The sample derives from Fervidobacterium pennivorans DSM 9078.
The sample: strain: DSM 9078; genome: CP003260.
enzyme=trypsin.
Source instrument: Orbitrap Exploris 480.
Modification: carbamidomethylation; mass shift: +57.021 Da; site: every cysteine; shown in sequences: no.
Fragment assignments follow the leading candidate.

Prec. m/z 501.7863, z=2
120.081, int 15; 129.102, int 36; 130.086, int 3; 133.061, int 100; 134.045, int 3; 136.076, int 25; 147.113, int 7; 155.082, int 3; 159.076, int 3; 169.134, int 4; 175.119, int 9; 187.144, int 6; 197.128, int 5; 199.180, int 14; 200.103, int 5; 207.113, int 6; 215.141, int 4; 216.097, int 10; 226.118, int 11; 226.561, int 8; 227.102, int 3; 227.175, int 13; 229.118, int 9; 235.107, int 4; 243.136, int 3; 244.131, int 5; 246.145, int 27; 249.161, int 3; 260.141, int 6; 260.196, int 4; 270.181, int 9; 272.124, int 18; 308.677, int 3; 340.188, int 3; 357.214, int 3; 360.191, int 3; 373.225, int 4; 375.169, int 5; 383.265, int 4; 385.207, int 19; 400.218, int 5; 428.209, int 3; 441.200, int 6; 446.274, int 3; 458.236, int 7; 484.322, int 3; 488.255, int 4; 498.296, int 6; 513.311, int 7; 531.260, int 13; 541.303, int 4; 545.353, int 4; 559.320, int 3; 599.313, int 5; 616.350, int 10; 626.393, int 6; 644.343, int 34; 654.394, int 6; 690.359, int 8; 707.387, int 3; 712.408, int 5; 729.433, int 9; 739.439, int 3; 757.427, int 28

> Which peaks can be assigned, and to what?
133.061 -> y(1) | 246.145 -> y(2) | 260.141 -> b(2) | 375.169 -> b(3) | 531.260 -> b(5) | 644.343 -> b(6) | 757.427 -> b(7) | 229.118 -> y(2)-NH3 | 616.350 -> a(6) | 729.433 -> a(7) | 270.181 -> internal GVI | 272.124 -> internal DGV | 383.265 -> internal GVII | 385.207 -> internal DGVI | 400.218 -> internal KDGV

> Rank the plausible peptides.
MKDGVIIIN - very high, 99%

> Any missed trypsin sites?
Yes: after K2 (1 in all).

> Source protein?
Phosphoglycerate dehydrogenase-like oxidoreductase (Ferpe_0341, H9UAD9), residues 216 to 224.

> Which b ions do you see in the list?
b2, b3, b5, b6 and b7.